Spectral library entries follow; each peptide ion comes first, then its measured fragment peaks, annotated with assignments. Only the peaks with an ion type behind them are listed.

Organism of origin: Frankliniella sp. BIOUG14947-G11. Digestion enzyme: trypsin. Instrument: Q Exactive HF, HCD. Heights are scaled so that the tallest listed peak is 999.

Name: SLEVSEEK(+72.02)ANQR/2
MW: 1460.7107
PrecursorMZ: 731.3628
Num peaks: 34
173.128 501 a2
175.118 70 y1
183.112 43 b2-H2O
201.123 586 b2
217.082 40 int(SE)
298.140 53 int(EVS-H2O)
302.169 22 a3
303.177 43 y2
312.154 40 b3-H2O
316.151 33 int(EVS)
330.165 565 b3
346.124 32 int(SEE)
401.238 28 a4
417.220 128 y3
429.234 78 b4
488.257 233 y4
498.253 23 b5-H2O
508.242 22 y8-H2O++
517.248 27 y8++
546.241 30 int(SEEK(+72.02))
566.778 32 y9++
627.295 34 b6-H2O
688.371 190 y5
746.359 21 a7
774.354 29 b7
817.414 247 y6
946.457 253 y7
1015.484 49 y8-H2O
1016.463 57 y8-NH3
1033.488 999 y8
1115.540 24 y9-NH3
1132.557 371 y9
1243.580 37 y10-H2O
1261.593 179 y10
Probability correct: 0.90

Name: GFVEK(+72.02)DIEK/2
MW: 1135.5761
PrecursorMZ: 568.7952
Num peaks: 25
120.081 477 Imm-F
129.102 101 y1-H2O
130.086 84 y1-NH3
147.113 152 y1
177.102 999 a2
201.123 97 int(VE-CO)
205.097 534 b2
229.118 124 int(VE)
258.144 63 y2-H2O
276.155 50 y2
304.165 124 b3
312.155 47 int(EK(+72.02)-H2O)
316.150 34 int(K(+72.02)D)
330.164 34 int(EK(+72.02))
389.238 79 y3
427.181 87 int(EK(+72.02)D-H2O)
429.235 55 int(VEK(+72.02))
445.190 60 int(EK(+72.02)D)
466.750 93 y7++
504.266 126 y4
544.258 47 int(VEK(+72.02)D)
704.381 442 y5
815.412 119 y6-H2O
833.424 887 y6
932.492 720 y7
Probability correct: 0.90